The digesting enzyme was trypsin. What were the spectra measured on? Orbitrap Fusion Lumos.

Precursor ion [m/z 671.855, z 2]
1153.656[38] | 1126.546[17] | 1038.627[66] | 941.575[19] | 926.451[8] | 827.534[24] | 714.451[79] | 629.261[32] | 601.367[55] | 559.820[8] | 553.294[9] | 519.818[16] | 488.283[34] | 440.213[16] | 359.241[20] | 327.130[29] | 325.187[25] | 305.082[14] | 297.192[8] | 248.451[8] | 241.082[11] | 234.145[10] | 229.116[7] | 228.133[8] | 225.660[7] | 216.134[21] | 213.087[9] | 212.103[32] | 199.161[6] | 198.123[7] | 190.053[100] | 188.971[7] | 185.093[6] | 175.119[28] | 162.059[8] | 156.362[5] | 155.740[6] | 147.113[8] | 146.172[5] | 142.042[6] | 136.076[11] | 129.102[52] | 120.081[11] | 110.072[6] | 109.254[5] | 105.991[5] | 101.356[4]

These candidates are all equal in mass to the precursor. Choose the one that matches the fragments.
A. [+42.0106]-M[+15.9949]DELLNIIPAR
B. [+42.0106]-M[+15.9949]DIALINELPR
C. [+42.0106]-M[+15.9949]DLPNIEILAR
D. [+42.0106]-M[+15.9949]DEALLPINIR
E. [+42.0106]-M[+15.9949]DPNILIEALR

[+42.0106]-M[+15.9949]DPNILIEALR (E). Matching the b and y ions to the spectrum gives 6 for A, 6 for B, 10 for C, 6 for D and 13 for E.

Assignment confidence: near certain
Fragment annotation:
- 162.059: a1+
- 175.119: y1+
- 185.093: internal-DP-CO
- 190.053: b1+
- 212.103: internal-PN
- 213.087: internal-DP
- 228.133: internal-NI
- 241.082: b2-CH4SO+
- 305.082: b2+
- 325.187: internal-PNI
- 327.130: internal-DPN
- 359.241: y3+
- 440.213: internal-DPNI
- 488.283: y4+
- 519.818: y9++
- 601.367: y5+
- 629.261: b5+
- 714.451: y6+
- 827.534: y7+
- 941.575: y8+
- 1038.627: y9+
- 1153.656: y10+